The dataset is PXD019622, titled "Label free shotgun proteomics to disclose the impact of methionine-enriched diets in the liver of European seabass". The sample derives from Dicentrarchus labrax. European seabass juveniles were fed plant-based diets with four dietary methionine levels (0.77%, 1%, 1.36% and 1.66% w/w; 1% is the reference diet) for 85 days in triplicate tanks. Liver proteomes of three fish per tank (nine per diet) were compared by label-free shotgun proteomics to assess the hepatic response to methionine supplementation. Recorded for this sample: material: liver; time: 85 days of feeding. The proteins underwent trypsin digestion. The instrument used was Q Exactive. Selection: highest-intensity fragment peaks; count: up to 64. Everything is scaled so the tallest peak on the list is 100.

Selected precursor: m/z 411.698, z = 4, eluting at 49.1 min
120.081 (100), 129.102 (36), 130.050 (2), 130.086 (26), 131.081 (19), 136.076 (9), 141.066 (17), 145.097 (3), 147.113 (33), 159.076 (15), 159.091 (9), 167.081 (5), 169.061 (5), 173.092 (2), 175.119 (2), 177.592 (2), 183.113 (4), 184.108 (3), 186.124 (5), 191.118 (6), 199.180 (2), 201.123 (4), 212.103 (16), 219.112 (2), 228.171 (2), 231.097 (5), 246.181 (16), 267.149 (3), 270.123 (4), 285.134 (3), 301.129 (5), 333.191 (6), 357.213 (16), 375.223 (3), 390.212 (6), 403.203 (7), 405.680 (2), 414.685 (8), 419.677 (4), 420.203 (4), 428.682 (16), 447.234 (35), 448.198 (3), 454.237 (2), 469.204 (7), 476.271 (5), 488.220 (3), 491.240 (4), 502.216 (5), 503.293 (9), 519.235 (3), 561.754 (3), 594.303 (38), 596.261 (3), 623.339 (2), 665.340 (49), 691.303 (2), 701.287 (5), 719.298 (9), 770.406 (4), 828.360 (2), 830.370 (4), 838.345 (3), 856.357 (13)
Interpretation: EGGKDSYHFFTEVK
Match confidence: 99%
Next best: n/a
Elemental formula: C75H106N18O24
Cleavages seen: 7 of 13
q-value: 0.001
Source protein: 2-aminomuconic semialdehyde dehydrogenase (aldh8a1, A0A8C4E694)
Location: 467-480
Organism: Dicentrarchus labrax
Neutral mass: 1642.763 Da
What each peak is: 120.081 immonium F; 129.102 y1-H2O; 130.086 y1-NH3; 136.076 immonium Y; 147.113 y1; 159.076 a2; 169.061 b2-H2O; 177.592 b4-H2O²⁺; 186.124 int. GK; 228.171 y2-H2O; 231.097 int. TE; 246.181 y2; 285.134 int. HF; 301.129 int. YH; 357.213 y3-H2O; 375.223 y3; 428.682 b8-H2O²⁺; 448.198 int. YHF; 454.237 y7²⁺; 469.204 b5-H2O; 476.271 y4; 502.216 b9-H2O²⁺; 623.339 y5; 719.298 b7-H2O; 770.406 y6; 856.357 b8-H2O
Further peaks fit a co-eluting peptide: GTAFGGWK, charge 2, m/z 412.21; its peaks: 333.191 y2; 390.212 y3; 447.234 y4; 594.303 y5; 665.340 y6